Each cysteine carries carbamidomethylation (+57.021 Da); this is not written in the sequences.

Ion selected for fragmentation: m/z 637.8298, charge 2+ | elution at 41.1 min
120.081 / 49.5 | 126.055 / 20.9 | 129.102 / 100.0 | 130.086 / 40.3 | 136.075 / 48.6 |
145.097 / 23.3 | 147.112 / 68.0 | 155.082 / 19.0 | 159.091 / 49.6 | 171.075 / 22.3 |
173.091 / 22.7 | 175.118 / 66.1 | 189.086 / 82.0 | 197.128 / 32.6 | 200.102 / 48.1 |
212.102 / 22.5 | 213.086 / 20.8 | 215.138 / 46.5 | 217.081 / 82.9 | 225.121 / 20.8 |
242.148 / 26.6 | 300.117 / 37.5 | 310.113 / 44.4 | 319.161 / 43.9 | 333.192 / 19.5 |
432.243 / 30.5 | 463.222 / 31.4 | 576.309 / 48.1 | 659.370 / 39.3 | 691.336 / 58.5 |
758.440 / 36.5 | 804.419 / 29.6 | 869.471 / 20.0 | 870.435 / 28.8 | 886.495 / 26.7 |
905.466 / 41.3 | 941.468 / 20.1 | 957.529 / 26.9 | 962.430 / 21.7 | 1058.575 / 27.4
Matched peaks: y1 147.11; y3 319.16; y4 432.24; y6 659.37; y7 758.44; y8 886.50; y9 957.53; y10 1058.58; b2 217.08; y1-18 129.10; y1-17 130.09; y8-17 869.47; b3-18 300.12; a2 189.09
Assignment: SETAQVNLLGDK (0.99)
Mods: none; Precursor error: -5.0 ppm; Bond coverage: 8 of 11; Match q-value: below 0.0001; Observed mass: 1273.645 Da; Residues the ladder does not order: S1-E2, N7-L8, G10-D11

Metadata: Sample: Mus musculus. Conditions of this sample: material: male germ cells; fraction: fraction 1. Cleavage enzyme: trypsin. The peptide ions were fragmented by HCD; the mass spectrometer was Q Exactive HF.